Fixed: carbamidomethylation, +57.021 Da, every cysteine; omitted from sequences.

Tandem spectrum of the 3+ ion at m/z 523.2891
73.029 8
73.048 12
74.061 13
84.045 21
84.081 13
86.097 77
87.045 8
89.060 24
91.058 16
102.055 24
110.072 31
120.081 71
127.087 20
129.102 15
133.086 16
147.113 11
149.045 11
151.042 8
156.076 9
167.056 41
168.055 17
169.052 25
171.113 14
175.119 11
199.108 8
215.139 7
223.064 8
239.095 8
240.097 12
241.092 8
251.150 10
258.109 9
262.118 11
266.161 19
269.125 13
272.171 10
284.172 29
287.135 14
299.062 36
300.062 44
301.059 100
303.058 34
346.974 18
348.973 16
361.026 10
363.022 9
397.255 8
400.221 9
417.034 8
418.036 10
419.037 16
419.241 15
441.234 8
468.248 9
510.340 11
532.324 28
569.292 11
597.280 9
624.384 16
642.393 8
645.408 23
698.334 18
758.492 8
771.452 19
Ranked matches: {"TPLEQEVFNLLHK": "99%"}
Modifications: none; Molecular formula: C72H114N18O21; Bond coverage: 10 of 12; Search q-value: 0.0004; Residues whose order the peaks leave open: T1-P2, L3-E4
Peak labels:
147.11  y1
74.06  y1²⁺
284.17  y2
397.26  y3
510.34  y4
624.38  y5
771.45  y6
199.11  b2
441.23  b4
569.29  b5
698.33  b6
129.10  y1-H2O
266.16  y2-H2O
171.11  a2
468.25  int PLEQ
84.05  imm(E-H2O)
84.08  imm(K-NH3)
86.10  imm(L/I)
102.06  imm(E)
110.07  imm(H)
120.08  imm(F)

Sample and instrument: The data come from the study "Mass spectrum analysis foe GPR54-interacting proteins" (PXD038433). The sample derives from Mus musculus. Sample details: strain: RAW264.7; material: macrophage cell line whole-cell lysate; time: 20 minutes; extract: anti-Gpr54 immunoprecipitation, on-bead tryptic digest. For digestion, trypsin was used. Mass spectrometer Q Exactive, fragmentation HCD.